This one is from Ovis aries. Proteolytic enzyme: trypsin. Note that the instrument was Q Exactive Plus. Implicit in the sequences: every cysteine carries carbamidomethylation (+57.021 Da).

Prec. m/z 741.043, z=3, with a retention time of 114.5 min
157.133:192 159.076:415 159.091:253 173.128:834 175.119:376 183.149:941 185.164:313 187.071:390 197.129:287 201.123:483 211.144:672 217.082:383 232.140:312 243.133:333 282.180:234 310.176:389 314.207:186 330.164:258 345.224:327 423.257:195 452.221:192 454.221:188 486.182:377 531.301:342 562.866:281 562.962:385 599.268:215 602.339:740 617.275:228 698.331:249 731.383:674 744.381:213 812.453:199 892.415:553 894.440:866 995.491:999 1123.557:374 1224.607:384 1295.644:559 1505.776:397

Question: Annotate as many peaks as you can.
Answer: 175.119 = y_1 +R, 232.140 = y_2 +G, 345.224 = y_3 +L, 531.301 = y_4 +W, 602.339 = y_5 +A, 731.383 = y_6 +E, 894.440 = y_7 +Y, 995.491 = y_8 +T, 1123.557 = y_9 +Q, 1224.607 = y_10 +T, 1295.644 = y_11 +A, 1505.776 = y_13 +PI, 187.071 = b_2 +DA, 617.275 = b_6, 744.381 = y_13-H2O++, 486.182 = b_5-H2O, 599.268 = b_6-H2O, 698.331 = b_7-H2O, 159.076 = a_2, 183.149 = int. PI-CO, 197.129 = int. VP, 211.144 = int. PI, 217.082 = int. SE, 243.133 = int. EL, 282.180 = int. PIA, 330.164 = int. SEL, 159.091 = imm. W

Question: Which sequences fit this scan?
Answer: DATSELVPIATQTYEAWLGR (99%)